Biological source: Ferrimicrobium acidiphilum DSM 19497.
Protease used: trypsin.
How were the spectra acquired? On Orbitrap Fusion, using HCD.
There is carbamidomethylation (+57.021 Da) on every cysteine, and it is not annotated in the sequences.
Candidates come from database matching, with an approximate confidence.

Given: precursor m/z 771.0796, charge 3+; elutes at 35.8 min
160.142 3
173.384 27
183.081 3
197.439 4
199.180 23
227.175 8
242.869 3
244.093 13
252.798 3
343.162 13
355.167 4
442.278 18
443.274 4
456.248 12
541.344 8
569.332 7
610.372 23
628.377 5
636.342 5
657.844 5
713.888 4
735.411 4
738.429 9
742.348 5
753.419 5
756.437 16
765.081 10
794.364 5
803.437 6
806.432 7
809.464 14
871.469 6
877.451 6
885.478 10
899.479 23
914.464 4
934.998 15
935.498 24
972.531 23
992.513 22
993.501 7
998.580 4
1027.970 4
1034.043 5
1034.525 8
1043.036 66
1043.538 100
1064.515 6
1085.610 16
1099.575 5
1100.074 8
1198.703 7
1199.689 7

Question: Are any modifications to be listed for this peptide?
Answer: No modifications to list.

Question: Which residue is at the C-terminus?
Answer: Arginine (R)

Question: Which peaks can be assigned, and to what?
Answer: y19^2 13C (1043.538), y19^2 (1043.036), y17^2 13C (935.498), y16^2 (899.479), a2 (199.180), y18^2 (992.513), y4 (442.278), y7 (756.437), y17^2 (934.998), y8 (885.478), prec-18^3 (765.081), y7-18 (738.429), b2 (227.175), y20^2 13C (1100.074), y5 (541.344), y19-17^2 (1034.525), y19-18^2 (1034.043), y20^2 (1099.575), y9 (998.580), b13^2 (713.888)

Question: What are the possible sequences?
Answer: LLTDAGESRLEQIESQVPLGR, probability 98%
Likely co-fragmented peptide: DQVLLYAQPGALPR, charge 2, m/z 770.93; its peaks: b2 (244.093), b3 (343.162), b4 (456.248), b5 (569.332), y6 (610.372), b7 (803.437), y8 (809.464), y9 (972.531), y10 (1085.610), y11 (1198.703)